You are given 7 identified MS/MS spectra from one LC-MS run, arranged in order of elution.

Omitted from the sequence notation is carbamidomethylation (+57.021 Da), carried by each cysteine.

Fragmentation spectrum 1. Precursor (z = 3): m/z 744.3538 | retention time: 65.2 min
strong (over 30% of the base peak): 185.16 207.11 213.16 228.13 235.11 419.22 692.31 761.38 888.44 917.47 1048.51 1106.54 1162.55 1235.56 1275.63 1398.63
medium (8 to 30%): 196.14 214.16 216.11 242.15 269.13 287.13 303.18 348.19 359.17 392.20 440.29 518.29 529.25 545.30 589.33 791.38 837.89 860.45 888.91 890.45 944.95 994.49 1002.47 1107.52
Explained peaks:
207.11,a2
235.11,b2
242.15,int. LAG
269.13,int. SAQ-H2O
287.13,int. SAQ
348.19,b3
392.20,y3
419.22,b4
529.25,y4
692.31,y5
791.38,y6
890.45,y7
1002.47,y8-NH3
1106.54,y9
1107.52,b11-H2O
1235.56,y10
1398.63,y11
First choice: AYLAGASAQYESEVVYHNMK (99%)
Theoretical neutral mass: 2230.0365 Da | Share of listed intensity explained: 39% | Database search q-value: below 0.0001 | Measured neutral mass: 2230.040 Da | Order not fixed by the main ion series: A1-Y2, G5-Q9, S12-E13, N18-K20
Probable second peptide in the scan: IVLNMGVGDAVSNAK, 2+, precursor 744.40. Ions: b2 213.16, b4 440.29, y5 518.29, y6 589.33, y8 761.38, y9 860.45, y10 917.47, y11 1048.51, y12 1162.55, y13 1275.63

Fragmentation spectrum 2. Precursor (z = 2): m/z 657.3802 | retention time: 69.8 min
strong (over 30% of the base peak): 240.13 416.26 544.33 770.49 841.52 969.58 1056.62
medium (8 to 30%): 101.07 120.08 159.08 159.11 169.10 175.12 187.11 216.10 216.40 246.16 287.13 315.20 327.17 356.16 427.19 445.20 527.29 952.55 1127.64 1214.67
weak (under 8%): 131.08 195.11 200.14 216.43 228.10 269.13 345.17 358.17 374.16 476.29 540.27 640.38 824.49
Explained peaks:
101.07,immonium Q
131.08,int. SA-CO
159.08,int. SA
159.11,a2
169.10,b2-H2O
175.12,y1
187.11,b2
216.10,int. SQ
240.13,b3-H2O
246.16,y2
269.13,int. ASQ-H2O
287.13,int. ASQ
327.17,b4-H2O
345.17,b4
358.17,int. ASQA
374.16,int. SASQ
416.26,y4
527.29,y5-NH3
544.33,y5
640.38,y6-NH3
770.49,y7
824.49,y8-NH3
841.52,y8
952.55,y9-NH3
969.58,y9
1056.62,y10
1127.64,y11
1214.67,y12
First choice: VSASQAILQGLAR (99%)
Theoretical neutral mass: 1312.7463 Da | Share of listed intensity explained: 87% | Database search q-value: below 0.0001 | Measured neutral mass: 1312.746 Da | Order not fixed by the main ion series: G10-L11

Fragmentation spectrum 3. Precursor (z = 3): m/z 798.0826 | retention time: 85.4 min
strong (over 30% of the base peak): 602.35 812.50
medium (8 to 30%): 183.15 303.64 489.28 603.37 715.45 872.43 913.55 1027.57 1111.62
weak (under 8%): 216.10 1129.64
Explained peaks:
216.10,int. TN
489.28,y4
602.35,y5
715.45,y6
812.50,y7
872.43,b8
913.55,y8
1027.57,y9
1111.62,y10-NH3
First choice: DKQGQMLAFSSATNTPIISINR (90%)
Theoretical neutral mass: 2391.2216 Da | Share of listed intensity explained: 83% | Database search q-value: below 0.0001 | Measured neutral mass: 2391.226 Da | Order not fixed by the main ion series: D1-A8, F9-T13, S19-R22

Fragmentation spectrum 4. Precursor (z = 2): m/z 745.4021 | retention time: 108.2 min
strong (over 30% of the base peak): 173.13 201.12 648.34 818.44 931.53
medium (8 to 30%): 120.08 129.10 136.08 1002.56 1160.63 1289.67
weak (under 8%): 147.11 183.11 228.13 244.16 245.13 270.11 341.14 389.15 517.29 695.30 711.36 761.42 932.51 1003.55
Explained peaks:
129.10,y1-H2O
147.11,y1
173.13,a2
183.11,b2-H2O
201.12,b2
245.13,int. IM
389.15,int. MEQ
517.29,y4
648.34,y5
711.36,b8-H2O
761.42,y6
818.44,y7
931.53,y8
1002.56,y9
1160.63,y11
1289.67,y12
First choice: SIEGTALGIMEQLK (99%)
Theoretical neutral mass: 1488.7858 Da | Share of listed intensity explained: 83% | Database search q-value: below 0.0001 | Measured neutral mass: 1488.790 Da | Order not fixed by the main ion series: S1-I2, G4-T5, E11-L13

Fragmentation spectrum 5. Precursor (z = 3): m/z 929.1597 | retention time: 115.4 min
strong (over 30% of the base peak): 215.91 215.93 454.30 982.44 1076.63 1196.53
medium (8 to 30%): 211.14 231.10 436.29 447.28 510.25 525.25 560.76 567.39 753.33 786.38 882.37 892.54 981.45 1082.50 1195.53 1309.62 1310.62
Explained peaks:
211.14,int. LP
436.29,y4-H2O
454.30,y4
510.25,int. PSPLD
525.25,b9^2+
560.76,b10^2+
567.39,y5
892.54,y8
1076.63,y10
First choice: NKGVQM[Oxidation]M[Oxidation]LDAVVDYLPSPLDIPPIK (90%)
Theoretical neutral mass: 2784.4442 Da | Share of listed intensity explained: 51% | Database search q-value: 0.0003 | Measured neutral mass: 2784.457 Da | Order not fixed by the main ion series: N1-D9, V11-L15, P16-S17, P18-D20, P22-K25

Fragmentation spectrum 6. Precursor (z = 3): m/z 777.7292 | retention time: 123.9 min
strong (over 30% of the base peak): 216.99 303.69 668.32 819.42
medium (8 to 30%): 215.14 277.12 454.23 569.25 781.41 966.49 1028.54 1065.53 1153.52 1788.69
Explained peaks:
454.23,y4
569.25,y5
668.32,y6
781.41,y7
819.42,b7
966.49,b8
1153.52,y10
First choice: KVDTDFLFVLDEQLVDYGSK (90%)
Theoretical neutral mass: 2330.1682 Da | Share of listed intensity explained: 43% | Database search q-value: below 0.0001 | Measured neutral mass: 2330.166 Da | Order not fixed by the main ion series: K1-L7, V9-L10, D11-Q13, Y17-K20

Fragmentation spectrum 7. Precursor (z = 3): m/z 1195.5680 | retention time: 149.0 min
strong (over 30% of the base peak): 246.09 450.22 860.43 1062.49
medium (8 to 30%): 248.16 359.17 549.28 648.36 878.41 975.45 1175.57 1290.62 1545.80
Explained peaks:
246.09,b2
248.16,y2
359.17,b3
450.22,y4
549.28,y5
648.36,y6
860.43,y8
878.41,b7
975.45,y9
1062.49,y10
1175.57,y11
First choice: MNIYDQLQAVEDRYEELGELLSDPDVVSDTK (90%)
Theoretical neutral mass: 3583.6876 Da | Share of listed intensity explained: 94% | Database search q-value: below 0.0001 | Measured neutral mass: 3583.682 Da | Order not fixed by the main ion series: M1-N2, Y4-L7, Q8-L20, P24-D25, S28-D29, T30-K31

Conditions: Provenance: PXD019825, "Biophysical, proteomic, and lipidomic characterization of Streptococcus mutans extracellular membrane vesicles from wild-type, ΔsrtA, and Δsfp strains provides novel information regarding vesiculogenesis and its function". The sample under study is from Streptococcus mutans serotype C. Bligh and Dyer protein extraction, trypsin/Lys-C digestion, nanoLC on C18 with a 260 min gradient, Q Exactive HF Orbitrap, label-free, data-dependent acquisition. Recorded for this sample: material: cytoplasmic membrane; medium: Terleckyj defined medium; genotype: sfp deletion. Digestion protease: trypsin. The instrument in this experiment was Q Exactive HF.